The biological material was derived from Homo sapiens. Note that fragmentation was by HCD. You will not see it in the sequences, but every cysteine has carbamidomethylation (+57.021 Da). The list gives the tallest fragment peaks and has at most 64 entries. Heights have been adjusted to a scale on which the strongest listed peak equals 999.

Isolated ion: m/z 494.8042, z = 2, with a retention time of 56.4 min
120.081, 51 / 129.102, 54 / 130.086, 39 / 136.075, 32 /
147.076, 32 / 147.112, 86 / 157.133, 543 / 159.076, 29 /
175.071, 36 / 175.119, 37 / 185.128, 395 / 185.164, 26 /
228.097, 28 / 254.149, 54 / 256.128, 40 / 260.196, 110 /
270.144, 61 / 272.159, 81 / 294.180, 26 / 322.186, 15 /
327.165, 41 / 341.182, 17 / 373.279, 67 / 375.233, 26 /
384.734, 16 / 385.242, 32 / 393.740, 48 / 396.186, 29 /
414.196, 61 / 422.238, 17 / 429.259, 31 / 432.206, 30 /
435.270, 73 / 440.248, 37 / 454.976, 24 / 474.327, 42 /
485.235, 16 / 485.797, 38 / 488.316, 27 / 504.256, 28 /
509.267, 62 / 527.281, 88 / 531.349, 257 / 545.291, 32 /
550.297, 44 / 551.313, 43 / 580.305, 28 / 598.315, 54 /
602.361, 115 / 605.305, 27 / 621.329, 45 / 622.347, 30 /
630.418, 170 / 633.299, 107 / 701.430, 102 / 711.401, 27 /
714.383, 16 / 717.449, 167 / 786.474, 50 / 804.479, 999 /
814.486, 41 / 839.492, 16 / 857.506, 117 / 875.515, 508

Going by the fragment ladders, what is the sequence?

In neutral form, the 2+ precursor at m/z 494.8042 has a mass of 987.594 Da.

y series (read from the C-terminus; start 19.018, water plus a proton):
y1 147.112: +128.094 = K
y2 260.196: +113.084 = L/I
y3 373.279: +113.083 = L/I
y4 474.327: +101.048 = T
y5 531.349: +57.022 = G
y6 630.418: +99.069 = V
y7 717.449: +87.031 = S
y8 804.479: +87.030 = S
y9 875.515: +71.036 = A
Gap between the last y ion and the whole peptide (MH+): 113.09 = L/I

We read the b series from the N-terminus, starting from a proton (1.007):
b2 185.128: +184.121 = a gap that fits A + L/I (order open)
b3 272.159: +87.031 = S

Match: IASSVGTILK, calculated mass 987.596 Da. Caveat: nothing in these steps tells L from I.

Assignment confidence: 0.99
Explained peaks: 129.102 y1-18, 130.086 y1-17, 147.076 SS-28 internal, 147.112 y1, 157.133 a2, 159.076 AS internal, 175.071 SS internal, 185.128 b2, 254.149 b3-18, 260.196 y2, 272.159 b3, 341.182 b4-18, 373.279 y3, 385.242 GTIL internal, 393.740 y8-18^2, 429.259 y9-18^2, 440.248 b5-18, 474.327 y4, 485.797 precursor-18^2, 531.349 y5, 598.315 b7-18, 630.418 y6, 711.401 b8-18, 717.449 y7, 786.474 y8-18, 804.479 y8, 857.506 y9-18, 875.515 y9